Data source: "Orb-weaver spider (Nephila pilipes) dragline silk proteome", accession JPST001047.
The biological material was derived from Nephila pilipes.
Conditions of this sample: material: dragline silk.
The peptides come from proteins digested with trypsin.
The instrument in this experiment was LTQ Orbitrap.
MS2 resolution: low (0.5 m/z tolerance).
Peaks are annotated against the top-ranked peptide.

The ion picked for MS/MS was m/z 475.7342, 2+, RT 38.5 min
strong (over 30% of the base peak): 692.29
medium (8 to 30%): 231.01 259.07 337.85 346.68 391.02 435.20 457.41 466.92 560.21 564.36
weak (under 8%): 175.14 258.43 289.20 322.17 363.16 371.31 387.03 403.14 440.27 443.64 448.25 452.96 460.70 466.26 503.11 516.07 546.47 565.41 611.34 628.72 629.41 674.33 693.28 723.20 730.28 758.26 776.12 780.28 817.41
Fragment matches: no ion series assigned
Suggested sequence: no peptide assigned
Observed mass: 949.454 Da